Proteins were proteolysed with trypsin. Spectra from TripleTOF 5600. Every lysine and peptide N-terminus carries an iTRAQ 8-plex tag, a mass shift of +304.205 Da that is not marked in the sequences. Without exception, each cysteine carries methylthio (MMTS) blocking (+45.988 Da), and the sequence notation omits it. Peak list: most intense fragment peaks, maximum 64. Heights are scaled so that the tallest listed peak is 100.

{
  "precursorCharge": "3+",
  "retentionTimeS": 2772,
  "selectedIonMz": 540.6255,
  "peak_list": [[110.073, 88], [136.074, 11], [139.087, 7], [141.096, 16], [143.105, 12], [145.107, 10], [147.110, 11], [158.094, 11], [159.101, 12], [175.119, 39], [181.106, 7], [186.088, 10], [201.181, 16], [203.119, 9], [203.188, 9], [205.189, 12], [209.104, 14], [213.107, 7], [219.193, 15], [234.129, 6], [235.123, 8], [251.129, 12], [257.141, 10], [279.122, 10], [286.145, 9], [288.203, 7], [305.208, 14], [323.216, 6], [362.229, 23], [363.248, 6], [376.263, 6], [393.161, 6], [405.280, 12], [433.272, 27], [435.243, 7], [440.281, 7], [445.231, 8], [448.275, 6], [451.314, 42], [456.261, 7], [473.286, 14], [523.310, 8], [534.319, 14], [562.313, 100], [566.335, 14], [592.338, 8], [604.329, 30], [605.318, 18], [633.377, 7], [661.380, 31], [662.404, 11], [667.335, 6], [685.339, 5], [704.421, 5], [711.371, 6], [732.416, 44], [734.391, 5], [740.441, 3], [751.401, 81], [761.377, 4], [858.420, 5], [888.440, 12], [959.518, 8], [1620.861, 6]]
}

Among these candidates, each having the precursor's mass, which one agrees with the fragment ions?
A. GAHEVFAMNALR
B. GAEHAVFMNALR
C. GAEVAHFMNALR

C, sequence GAEVAHFMNALR. b and y ions matched in the spectrum: 6 for A, 9 for B and 12 for C.

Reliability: secure
Identified fragments: 110.073: H immonium | 158.094: y1-NH3 | 175.119: y1 | 186.088: internal NA | 209.104: internal AH | 288.203: y2 | 362.229: b1 | 393.161: internal FMN | 405.280: a2 | 433.272: b2 | 435.243: b6++ | 456.261: y4-NH3 | 473.286: y4 | 534.319: a3 | 562.313: b3 | 604.329: y5 | 661.380: b4 | 704.421: a5 | 732.416: b5 | 751.401: y6 | 888.440: y7